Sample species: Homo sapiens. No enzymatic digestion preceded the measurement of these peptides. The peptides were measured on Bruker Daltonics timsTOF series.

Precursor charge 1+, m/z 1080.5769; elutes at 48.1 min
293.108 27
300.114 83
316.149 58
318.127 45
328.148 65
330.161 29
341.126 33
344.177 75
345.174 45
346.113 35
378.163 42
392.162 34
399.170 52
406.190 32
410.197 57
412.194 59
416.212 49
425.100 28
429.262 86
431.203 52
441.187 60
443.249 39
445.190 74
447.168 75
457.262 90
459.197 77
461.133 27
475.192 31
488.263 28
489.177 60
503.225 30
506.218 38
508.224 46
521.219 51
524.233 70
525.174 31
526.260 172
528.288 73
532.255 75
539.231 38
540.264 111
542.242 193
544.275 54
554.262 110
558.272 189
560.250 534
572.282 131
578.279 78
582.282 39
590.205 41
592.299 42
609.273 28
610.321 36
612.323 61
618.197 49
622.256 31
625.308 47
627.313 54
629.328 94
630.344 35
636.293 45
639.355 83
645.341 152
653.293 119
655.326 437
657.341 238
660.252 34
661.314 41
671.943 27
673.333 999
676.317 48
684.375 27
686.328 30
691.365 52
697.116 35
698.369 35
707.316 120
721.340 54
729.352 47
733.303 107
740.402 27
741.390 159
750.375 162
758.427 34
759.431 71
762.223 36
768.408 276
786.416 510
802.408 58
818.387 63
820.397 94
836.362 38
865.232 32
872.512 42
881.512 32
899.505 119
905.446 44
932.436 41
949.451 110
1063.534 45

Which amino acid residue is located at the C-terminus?
Y, that is, tyrosine.

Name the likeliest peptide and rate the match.
LTDTELILY 99%

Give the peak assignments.
330.161: b3
431.203: b4
560.250: b5
673.333: b6
786.416: b7
899.505: b8
542.242: b5-H2O
655.326: b6-H2O
768.408: b7-H2O
532.255: a5
645.341: a6
758.427: a7
1063.534: precursor-NH3
300.114: internal-TDT-H2O
318.127: internal-TDT
344.177: internal-TEL
447.168: internal-TDTE
457.262: internal-TELI
459.197: internal-DTEL

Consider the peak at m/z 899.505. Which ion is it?
m/z 899.505 is identified as b8, representing the first 8 residues (LTDTELIL), charge 1+.

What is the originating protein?
Fibroblast growth factor receptor substrate 2 (FRS2, Q8WU20), residues 40 to 48.